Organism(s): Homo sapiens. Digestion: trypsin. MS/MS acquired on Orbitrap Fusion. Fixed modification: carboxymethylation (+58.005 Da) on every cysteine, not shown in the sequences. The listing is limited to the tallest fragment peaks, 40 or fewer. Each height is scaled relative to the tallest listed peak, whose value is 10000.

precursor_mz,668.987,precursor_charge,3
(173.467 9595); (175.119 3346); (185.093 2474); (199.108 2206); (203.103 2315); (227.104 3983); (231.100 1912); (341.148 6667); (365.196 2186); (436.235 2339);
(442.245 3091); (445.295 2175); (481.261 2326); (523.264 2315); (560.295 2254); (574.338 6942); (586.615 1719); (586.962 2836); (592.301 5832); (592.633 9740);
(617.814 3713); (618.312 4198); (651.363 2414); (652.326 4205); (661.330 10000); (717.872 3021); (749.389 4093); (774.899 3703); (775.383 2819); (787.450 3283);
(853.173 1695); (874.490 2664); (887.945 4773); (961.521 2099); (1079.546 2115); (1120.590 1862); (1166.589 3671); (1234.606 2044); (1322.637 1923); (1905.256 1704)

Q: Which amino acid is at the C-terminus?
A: Arginine (R)

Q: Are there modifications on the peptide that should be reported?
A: Modified: yes (deamidation on N8).

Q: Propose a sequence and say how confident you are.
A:
1. ETPENLSN(+0.98)GTSSNVEAAKR [0.98]

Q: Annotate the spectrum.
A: 175.119 -> y1, 199.108 -> int. TP, 203.103 -> a2, 227.104 -> int. PE, 231.100 -> b2, 341.148 -> int. PEN, 445.295 -> y4, 481.261 -> y9 2+, 560.295 -> y11 2+, 574.338 -> y5, 592.301 -> y17 3+, 592.633 -> y17 3+ M+1, 617.814 -> y12 2+, 618.312 -> y12 2+ M+1, 652.326 -> y13-H2O 2+, 661.330 -> y13 2+, 717.872 -> y14 2+, 774.899 -> y15 2+, 787.450 -> y7, 874.490 -> y8, 887.945 -> y17 2+, 961.521 -> y9, 1234.606 -> y12